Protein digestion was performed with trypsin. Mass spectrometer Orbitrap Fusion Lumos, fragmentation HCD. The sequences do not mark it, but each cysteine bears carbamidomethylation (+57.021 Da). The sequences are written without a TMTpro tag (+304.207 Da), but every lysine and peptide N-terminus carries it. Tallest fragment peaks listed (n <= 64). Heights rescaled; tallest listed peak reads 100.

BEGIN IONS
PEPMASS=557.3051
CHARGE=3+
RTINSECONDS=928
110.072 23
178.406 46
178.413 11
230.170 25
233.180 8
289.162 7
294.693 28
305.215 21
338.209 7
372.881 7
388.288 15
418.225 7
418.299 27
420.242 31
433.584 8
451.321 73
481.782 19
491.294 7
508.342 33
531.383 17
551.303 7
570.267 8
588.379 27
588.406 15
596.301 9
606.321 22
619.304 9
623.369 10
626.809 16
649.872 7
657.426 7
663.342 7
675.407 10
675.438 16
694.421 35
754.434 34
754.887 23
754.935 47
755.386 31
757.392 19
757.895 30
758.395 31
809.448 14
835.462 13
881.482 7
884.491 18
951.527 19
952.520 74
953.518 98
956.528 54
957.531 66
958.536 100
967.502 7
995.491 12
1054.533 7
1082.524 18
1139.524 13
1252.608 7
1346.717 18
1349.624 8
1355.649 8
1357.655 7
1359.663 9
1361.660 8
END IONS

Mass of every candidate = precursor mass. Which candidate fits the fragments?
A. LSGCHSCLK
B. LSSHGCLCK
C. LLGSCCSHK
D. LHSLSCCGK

Option C. b and y ion matches: 4 for A, 4 for B, 17 for C and 5 for D.

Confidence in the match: 99%
Fragment annotation:
110.072  imm(H)
294.693  y2++
305.215  intact tag
338.209  y3++
418.225  y4++
418.299  b1
451.321  y1
531.383  b2
551.303  prec-H2O+++
570.267  y7++
588.379  y2
588.406  b3
626.809  y8++
657.426  b4-H2O
675.407  y3
675.438  b4
835.462  b5
967.502  a6
995.491  b6
1054.533  a7
1082.524  b7
1139.524  y7
1252.608  y8